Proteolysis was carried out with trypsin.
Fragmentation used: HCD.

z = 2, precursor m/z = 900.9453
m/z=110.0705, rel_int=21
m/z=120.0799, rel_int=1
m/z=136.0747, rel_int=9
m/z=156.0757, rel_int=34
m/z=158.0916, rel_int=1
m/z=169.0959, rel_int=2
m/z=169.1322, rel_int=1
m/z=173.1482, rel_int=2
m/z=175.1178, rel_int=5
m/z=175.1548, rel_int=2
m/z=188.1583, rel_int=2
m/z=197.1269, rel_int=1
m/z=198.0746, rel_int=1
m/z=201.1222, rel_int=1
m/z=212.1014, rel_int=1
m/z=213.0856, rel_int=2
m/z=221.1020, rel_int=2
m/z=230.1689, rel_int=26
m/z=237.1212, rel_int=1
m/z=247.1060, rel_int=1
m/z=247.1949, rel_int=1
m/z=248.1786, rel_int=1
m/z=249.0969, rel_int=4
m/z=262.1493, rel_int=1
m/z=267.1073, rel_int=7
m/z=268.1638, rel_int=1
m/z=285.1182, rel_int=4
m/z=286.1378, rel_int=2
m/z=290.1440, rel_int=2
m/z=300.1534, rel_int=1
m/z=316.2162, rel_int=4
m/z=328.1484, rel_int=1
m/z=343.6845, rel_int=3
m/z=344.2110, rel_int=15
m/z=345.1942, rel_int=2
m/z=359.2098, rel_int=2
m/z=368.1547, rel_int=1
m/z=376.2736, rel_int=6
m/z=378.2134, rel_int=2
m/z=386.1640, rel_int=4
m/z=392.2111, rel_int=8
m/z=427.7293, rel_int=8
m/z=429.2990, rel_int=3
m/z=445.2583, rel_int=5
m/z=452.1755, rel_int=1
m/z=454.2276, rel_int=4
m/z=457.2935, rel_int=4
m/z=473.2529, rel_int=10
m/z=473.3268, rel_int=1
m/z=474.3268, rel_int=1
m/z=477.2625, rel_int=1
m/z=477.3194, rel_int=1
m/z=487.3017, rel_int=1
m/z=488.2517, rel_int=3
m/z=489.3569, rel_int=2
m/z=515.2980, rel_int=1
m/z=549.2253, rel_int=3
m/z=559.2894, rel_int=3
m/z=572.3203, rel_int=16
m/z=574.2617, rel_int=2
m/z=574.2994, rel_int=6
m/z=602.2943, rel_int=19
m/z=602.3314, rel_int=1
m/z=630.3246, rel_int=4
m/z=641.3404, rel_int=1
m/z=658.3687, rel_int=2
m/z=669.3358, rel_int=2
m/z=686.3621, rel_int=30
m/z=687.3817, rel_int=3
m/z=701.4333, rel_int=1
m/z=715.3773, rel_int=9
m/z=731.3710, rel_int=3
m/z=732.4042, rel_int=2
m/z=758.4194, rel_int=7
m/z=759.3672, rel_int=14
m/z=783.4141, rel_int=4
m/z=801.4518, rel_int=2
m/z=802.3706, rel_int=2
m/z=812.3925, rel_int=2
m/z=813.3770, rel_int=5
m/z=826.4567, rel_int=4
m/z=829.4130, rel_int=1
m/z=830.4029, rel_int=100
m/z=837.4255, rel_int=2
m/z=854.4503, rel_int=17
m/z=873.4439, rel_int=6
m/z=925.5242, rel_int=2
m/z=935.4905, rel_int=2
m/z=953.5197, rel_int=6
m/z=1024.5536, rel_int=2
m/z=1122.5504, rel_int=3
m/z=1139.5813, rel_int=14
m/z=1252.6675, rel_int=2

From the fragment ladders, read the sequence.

Precursor (2+) at m/z 900.9453: neutral mass 1799.876 Da.

y series, C-terminal end first, starting from the mass of water plus a proton (19.018):
y1 156.0757: +137.0579 = H
y2 285.1182: +129.0425 = E
y3 386.1640: +101.0458 = T
y4 549.2253: +163.0613 = Y
Delta (MH+ - last y): 1251.66 = a gap (residues unknown)

Reading the b ions from the N-terminus, with a proton (1.007) as the start:
b1 344.2110: +343.2037 = N with the terminal +229.16
b2 457.2935: +113.0825 = L/I
b3 572.3203: +115.0268 = D
b4 686.3621: +114.0418 = N
b5 783.4141: +97.0520 = P
b6 854.4503: +71.0362 = A
b7 953.5197: +99.0694 = V
b8 1024.5536: +71.0339 = A
b9 1139.5813: +115.0277 = D
b10 1252.6675: +113.0862 = L/I

[TMT6plex]-NIDNPAVADIYTEH matches; calculated mass 1799.889 Da. Note that the steps do not separate L from I.

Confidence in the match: 99%
Assignments:
ion	m/z
Imm-H	110.07
Imm-Y	136.07
y1	156.08
tag ion	230.17
y2-18	267.11
int PAV	268.16
y2	285.12
int VAD	286.14
int ADI	300.15
a1	316.22
b1	344.21
y3-18	368.15
y3	386.16
a2	429.30
int PAVAD	454.23
b2	457.29
y4	549.23
b3	572.32
a4	658.37
b4-17	669.34
b4	686.36
b5	783.41
a6	826.46
b6-17	837.43
b6	854.45
a7	925.52
b7	953.52
b8	1024.55
b9-17	1122.55
b9	1139.58
b10	1252.67